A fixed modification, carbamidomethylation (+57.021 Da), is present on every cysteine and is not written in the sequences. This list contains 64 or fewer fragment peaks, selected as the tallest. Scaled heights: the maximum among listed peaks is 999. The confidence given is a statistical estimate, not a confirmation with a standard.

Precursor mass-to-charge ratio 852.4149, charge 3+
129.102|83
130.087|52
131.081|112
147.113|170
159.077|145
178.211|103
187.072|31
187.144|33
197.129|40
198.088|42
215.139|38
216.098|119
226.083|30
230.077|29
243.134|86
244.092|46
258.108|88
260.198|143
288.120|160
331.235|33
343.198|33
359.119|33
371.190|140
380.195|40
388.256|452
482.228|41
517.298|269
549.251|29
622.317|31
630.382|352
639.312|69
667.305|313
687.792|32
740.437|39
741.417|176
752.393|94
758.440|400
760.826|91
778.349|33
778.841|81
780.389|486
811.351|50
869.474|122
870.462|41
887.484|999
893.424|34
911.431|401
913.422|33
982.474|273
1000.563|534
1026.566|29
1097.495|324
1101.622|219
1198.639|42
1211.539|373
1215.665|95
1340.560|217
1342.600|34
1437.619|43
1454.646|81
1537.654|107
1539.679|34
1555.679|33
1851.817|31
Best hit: SAELEHLMADNENTLEQLEGAIK (99%)
PTMs: none
Monoisotopic mass: 2554.2221 Da
Precursor mass error: +0.3 ppm
Share of listed intensity explained: 89%
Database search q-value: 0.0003
Protein: Laminin subunit gamma-1 (LOC113499965, A0A7E5W6Z5)
Protein's organism: Trichoplusia ni
Identified fragments: y1 = 147.113, y2 = 260.198, y3 = 331.235, y4 = 388.256, y5 = 517.298, y6 = 630.382, y7 = 758.440, y8 = 887.484, y9 = 1000.563, y10 = 1101.622, y11 = 1215.665, b2 = 159.077, b3 = 288.120, b6 = 667.305, b7 = 780.389, b8 = 911.431, b9 = 982.474, b10 = 1097.495, b10^2 = 549.251, b11 = 1211.539, b14 = 1555.679, y1-18 = 129.102, y1-17 = 130.087, y7-18 = 740.437, y7-17 = 741.417, y8-18 = 869.474, y8-17 = 870.462, y11-17 = 1198.639, b8-18 = 893.424, b14-18 = 1537.654, a2 = 131.081, a6 = 639.312, a7 = 752.393, int. AD = 187.072, int. TL-28 = 187.144, int. TL-18 = 197.129, int. NT-18 = 198.088, int. TL = 215.139, int. NT = 216.098, int. NE-18 = 226.083, int. DN = 230.077, int. EL = 243.134, int. NE = 244.092, int. EQ = 258.108, int. DNE = 359.119, int. LEQ = 371.190, int. LEH = 380.195

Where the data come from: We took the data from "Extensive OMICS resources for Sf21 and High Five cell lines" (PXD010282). Organisms in this study: Spodoptera frugiperda and Trichoplusia ni. Recorded for this sample: strain: High Five; material: cells; extract: tryptic peptides, high pH reversed-phase prefractionated; method: MaxQuant Andromeda peak list, HCD FTMS. Proteolysis: trypsin. The peak lists were processed by MaxQuant, which moves fragments of known charge to their 1+ m/z.